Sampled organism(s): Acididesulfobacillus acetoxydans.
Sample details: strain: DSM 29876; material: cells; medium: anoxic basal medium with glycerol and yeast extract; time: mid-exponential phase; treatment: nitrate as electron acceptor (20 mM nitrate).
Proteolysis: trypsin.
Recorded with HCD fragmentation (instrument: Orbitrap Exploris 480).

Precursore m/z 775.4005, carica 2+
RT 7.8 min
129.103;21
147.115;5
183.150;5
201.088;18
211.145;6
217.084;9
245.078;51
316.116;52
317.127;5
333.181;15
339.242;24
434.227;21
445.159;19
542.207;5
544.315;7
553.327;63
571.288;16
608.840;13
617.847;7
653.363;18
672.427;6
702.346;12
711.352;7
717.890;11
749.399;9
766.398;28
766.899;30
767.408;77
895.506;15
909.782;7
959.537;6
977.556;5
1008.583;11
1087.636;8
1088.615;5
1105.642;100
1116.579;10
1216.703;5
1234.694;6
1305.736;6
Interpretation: DEAEPLKPVHTGEK 99%
Precursor error: +5.2 ppm; Explained intensity: 95%; Backbone bonds with an ion: 11 of 13; Taxon: Acididesulfobacillus acetoxydans; Order not fixed by the main ion series: P8-V9, G12-E13
Peak assignments: 129.103: y1-H2O, 147.115: y1, 183.150: internal-PL-CO, 201.088: internal-EA, 211.145: internal-PL, 217.084: a2, 245.078: b2, 316.116: b3, 333.181: y3, 339.242: internal-PLK, 434.227: y4, 445.159: b4, 542.207: b5, 544.315: y10-H2O++, 553.327: y10++, 571.288: y5, 608.840: y11-H2O++, 617.847: y11++, 653.363: y12++, 672.427: internal-PLKPVH, 702.346: b13++, 717.890: y13++, 749.399: y7-H2O, 766.398: p-H2O++, 766.899: p-NH3++, 767.408: y7, 895.506: y8, 1008.583: y9, 1087.636: y10-H2O, 1088.615: y10-NH3, 1105.642: y10, 1116.579: b10, 1234.694: y11, 1305.736: y12